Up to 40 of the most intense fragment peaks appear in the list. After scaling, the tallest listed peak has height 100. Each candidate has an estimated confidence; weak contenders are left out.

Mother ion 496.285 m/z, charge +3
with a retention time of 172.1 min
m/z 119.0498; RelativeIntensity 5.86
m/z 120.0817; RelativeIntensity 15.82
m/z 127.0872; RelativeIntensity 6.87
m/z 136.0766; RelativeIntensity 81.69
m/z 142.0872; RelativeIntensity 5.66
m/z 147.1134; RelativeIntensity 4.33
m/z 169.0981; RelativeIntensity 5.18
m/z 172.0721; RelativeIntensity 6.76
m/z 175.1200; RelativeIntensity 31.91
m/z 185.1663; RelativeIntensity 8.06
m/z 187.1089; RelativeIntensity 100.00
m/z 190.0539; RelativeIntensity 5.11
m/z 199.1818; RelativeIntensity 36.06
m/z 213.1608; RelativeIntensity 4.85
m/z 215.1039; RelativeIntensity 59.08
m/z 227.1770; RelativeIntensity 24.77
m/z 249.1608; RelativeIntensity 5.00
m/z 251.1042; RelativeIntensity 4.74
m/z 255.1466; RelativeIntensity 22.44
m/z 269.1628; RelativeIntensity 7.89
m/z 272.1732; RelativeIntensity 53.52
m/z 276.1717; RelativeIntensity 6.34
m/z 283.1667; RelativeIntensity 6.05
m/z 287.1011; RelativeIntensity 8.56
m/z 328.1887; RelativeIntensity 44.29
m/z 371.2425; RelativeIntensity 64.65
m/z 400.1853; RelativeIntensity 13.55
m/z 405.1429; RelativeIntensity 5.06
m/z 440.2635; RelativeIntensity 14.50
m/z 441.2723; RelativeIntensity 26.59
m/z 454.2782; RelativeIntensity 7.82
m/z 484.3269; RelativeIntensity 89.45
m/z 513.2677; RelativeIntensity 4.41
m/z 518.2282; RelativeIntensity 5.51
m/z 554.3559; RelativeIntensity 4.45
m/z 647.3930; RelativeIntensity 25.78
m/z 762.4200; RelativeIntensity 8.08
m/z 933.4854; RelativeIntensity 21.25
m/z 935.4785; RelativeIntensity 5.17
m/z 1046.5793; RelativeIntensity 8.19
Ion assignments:
175.1200: y1 +R
272.1732: y2 +P
371.2425: y3 +V
484.3269: y4 +I
647.3930: y5 +Y
762.4200: y6 +D
933.4854: y8 +GN
215.1039: b2 +DV
328.1887: b3 +L
441.2723: b4 +L
554.3559: b5 +L
255.1466: y2-17
187.1089: a2
172.0721: internal GN
185.1663: internal VL-28
199.1818: internal LL-28
213.1608: internal VL
227.1770: internal LL
287.1011: internal GND
400.1853: internal LGND
136.0766: imm(Y)
Plausible peptides:
  DVLLLGNDYIVPR [0.99]
Mods: none | Theoretical neutral mass: 1485.8191 Da | Bond coverage: 10 of 12 | Protein match: Hepatocyte nuclear factor 4-alpha (HNF4A, P41235) | Residues: 241-253 | Species: Homo sapiens | Order not shown by the fragments: D1-V2, G6-N7

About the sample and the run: Source organism: Homo sapiens. Sample conditions: method: Q Exactive, LC-MS/MS. Enzyme used for proteolysis: trypsin. Fragmentation by HCD.